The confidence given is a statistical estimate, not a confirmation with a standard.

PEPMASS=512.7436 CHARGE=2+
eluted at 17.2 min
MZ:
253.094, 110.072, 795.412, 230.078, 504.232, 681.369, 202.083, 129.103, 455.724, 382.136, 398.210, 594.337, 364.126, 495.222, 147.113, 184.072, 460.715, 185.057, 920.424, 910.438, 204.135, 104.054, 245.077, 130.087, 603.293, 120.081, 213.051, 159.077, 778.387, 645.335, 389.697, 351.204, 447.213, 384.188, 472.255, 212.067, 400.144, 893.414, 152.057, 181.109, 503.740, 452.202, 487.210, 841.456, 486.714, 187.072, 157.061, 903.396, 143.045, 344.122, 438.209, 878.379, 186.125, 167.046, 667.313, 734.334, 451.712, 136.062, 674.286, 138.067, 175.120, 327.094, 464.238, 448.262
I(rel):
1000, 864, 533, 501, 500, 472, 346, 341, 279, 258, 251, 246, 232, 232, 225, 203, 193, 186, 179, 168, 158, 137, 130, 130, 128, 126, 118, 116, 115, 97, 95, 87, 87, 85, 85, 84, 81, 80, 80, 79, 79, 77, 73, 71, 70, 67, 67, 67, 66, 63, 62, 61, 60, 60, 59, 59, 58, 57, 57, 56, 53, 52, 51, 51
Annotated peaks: no assignments
Peptide call: none found

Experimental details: This one is from Homo sapiens. Experimental condition: material: cells; extract: HLA class I bound peptides (immunoprecipitation); fraction: SCX fraction 1. The method of fragmentation was HCD.